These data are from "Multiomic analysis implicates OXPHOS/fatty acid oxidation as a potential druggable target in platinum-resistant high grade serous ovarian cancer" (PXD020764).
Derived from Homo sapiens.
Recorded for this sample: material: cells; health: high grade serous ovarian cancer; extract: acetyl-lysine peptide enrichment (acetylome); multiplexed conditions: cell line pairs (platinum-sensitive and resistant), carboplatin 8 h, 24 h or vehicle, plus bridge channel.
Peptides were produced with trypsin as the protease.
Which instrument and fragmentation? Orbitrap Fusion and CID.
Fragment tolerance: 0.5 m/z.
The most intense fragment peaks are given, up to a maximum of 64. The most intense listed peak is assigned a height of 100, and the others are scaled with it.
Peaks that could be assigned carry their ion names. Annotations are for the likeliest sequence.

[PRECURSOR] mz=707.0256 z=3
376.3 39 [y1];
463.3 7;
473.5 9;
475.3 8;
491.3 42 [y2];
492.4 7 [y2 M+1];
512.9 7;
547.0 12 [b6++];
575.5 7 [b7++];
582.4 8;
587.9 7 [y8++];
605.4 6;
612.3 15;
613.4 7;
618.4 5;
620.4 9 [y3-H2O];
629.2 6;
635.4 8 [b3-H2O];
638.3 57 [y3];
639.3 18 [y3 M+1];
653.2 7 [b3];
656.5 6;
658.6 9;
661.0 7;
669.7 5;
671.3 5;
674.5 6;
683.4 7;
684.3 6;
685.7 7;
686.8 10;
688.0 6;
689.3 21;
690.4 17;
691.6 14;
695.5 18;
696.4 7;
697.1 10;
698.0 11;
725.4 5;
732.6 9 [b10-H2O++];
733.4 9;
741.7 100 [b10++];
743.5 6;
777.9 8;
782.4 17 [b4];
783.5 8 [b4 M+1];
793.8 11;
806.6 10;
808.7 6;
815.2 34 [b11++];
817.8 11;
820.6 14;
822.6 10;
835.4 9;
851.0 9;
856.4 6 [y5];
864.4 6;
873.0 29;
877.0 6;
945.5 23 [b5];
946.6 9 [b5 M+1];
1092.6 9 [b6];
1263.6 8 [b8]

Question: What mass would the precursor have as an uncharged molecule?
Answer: It comes to 2118.055 Da, via (m/z − 1.00728) × 3.

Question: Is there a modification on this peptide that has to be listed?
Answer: Yes, as follows: a TMT 6/10/11-plex tag on the N-terminus and a TMT 6/10/11-plex tag on K13.

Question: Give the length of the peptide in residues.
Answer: Length: 13 residues.

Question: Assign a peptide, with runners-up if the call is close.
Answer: (+229.16)-EFFEYFGNFAFDK(+229.16) (firm)

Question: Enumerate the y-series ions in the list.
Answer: y1, y2, y3, y5 and y8.

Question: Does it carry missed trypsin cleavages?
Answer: No missed cleavages.